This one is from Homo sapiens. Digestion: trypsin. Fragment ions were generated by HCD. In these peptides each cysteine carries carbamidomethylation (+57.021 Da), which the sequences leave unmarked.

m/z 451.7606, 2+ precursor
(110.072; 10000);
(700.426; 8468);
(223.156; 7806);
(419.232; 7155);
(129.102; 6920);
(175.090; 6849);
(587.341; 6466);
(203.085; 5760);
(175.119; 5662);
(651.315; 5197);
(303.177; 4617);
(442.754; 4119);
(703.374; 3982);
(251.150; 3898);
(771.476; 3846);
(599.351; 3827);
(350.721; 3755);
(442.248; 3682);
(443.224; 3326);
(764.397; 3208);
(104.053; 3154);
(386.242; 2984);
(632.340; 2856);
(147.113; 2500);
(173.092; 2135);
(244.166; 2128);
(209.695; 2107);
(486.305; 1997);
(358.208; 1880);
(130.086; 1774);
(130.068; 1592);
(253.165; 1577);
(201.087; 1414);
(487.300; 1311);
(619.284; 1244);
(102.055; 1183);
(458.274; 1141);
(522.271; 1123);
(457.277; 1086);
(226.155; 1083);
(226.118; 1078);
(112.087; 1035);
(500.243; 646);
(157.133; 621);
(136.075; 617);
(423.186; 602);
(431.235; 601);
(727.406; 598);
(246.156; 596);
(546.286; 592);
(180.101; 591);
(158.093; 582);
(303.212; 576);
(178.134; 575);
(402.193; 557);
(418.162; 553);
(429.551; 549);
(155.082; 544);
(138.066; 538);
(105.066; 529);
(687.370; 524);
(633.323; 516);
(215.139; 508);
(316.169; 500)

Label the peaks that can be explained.
147.113 y1 | 244.166 y2 | 358.208 y3 | 486.305 y4 | 700.426 y6 | 350.721 y6^2+ | 771.476 y7 | 386.242 y7^2+ | 203.085 b2 | 316.169 b3 | 129.102 y1-18 | 130.086 y1-17 | 226.155 y2-18 | 175.090 a2 | 442.754 prec-18^2+ | 457.277 LTKN internal | 104.053 imm(M)

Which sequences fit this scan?
* MALTKNPK - 99%

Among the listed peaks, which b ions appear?
b2 and b3.